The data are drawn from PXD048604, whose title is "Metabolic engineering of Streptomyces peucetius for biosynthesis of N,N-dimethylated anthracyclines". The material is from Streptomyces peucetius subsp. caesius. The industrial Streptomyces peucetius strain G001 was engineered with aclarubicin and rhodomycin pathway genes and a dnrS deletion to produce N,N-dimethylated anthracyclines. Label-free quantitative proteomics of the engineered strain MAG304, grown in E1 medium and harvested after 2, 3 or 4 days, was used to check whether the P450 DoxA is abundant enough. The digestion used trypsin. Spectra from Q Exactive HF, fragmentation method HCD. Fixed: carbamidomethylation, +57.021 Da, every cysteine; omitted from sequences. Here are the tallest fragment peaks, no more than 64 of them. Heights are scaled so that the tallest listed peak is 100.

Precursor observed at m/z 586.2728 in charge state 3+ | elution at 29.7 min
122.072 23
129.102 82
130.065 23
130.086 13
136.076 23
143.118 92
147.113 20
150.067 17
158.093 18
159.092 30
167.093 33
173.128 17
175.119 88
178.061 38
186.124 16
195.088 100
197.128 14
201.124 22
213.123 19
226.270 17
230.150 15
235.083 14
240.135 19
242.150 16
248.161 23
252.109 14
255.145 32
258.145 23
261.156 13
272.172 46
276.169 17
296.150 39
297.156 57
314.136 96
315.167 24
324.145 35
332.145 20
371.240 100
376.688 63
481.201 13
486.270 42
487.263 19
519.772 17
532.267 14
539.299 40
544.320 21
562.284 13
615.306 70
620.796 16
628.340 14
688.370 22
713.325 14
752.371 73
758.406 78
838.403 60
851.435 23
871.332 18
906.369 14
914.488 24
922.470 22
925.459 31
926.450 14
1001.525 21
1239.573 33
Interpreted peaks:
175.119  y1
272.172  y2
371.240  y3
186.124  y3++
486.270  y4
615.306  y5
752.371  y6
376.688  y6++
851.435  y7
922.470  y8
1239.573  y11
713.325  y12++
195.088  b2
332.145  b3
906.369  b8
158.093  y1-NH3
255.145  y2-NH3
314.136  b3-H2O
167.093  a2
197.128  int. VP
296.150  int. HW-CO
324.145  int. HW
481.201  int. VHED
159.092  Imm-W
Putative IDs:
- GHHWGMEAVHEDVPR: very high
Chemical formula: C76H109N25O22S | Precursor error: +3.8 ppm | Matched intensity: 49% | Cleavages seen: 11 of 14 | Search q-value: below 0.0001 | Taxon: Streptomyces peucetius | Observed mass: 1755.797 Da